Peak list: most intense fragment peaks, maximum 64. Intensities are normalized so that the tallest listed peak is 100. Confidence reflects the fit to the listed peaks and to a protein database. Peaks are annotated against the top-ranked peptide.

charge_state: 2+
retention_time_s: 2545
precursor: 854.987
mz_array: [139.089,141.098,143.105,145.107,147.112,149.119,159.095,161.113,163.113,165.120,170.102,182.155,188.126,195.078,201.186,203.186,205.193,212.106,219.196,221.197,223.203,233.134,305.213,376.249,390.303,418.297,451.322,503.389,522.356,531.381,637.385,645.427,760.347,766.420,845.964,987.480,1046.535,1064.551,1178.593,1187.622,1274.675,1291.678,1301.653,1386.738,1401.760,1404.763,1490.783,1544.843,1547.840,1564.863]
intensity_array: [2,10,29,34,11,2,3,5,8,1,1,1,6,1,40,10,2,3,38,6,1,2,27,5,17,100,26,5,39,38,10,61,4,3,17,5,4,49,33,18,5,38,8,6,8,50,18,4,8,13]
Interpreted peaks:
- 451.322: y1
- 522.356: y2
- 637.385: y3
- 766.420: y4
- 1064.551: y7
- 1178.593: y8
- 1291.678: y9
- 418.297: b1
- 531.381: b2
- 645.427: b3
- 1187.622: b8
- 1046.535: y7-H2O
- 390.303: a1
- 503.389: a2
- 305.213: cleaved tag
Match: [+304.2054]-IINPNSEDAK[+304.2054], 99%
Chemical formula: C60[13C]14H125N19[15N]2O24
Share of listed intensity explained: 56%
Measured neutral mass: 1707.959 Da

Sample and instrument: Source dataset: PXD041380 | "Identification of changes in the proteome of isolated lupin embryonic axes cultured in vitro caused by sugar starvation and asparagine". Species in the dataset: Lupinus albus and Lupinus mutabilis. Sample details: material: embryonic axes; time: 96 h in vitro culture; medium: Heller medium. Digestion: trypsin. Mass spectrometer: Q Exactive.